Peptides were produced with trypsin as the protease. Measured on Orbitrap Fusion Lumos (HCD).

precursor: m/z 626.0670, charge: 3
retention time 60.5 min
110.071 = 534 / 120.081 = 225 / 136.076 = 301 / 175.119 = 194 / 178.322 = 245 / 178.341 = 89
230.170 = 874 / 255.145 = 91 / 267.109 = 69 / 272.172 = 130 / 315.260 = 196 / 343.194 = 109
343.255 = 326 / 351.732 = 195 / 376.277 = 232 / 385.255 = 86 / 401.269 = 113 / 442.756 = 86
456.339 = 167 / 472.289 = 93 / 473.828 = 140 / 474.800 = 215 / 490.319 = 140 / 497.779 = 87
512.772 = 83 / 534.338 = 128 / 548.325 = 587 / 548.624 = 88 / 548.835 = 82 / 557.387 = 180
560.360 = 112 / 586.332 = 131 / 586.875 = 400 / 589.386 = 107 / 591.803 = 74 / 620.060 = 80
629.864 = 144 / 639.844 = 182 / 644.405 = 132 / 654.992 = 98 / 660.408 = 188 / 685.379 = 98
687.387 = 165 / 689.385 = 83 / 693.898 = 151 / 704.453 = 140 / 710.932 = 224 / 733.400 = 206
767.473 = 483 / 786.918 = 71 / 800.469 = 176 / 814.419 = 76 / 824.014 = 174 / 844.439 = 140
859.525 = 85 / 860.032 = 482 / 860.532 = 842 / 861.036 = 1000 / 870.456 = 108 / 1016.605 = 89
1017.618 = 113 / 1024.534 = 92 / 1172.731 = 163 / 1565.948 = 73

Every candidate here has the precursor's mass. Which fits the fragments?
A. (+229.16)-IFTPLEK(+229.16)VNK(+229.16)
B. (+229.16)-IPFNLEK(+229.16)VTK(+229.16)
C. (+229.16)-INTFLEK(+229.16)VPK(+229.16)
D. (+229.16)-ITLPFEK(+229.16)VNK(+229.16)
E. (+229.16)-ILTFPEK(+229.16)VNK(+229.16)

Answer: E

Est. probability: 0.99
What each peak is: 120.081: imm(F) | 230.170: cleaved tag | 315.260: a1 | 343.255: b1 | 376.277: y1 | 456.339: b2 | 473.828: y4++ | 490.319: y2 | 557.387: b3 | 586.875: y6++ | 589.386: y3 | 620.060: prec-H2O+++ | 644.405: b7++ | 660.408: y7++ | 704.453: b4 | 710.932: y8++ | 767.473: y9++ | 1172.731: y6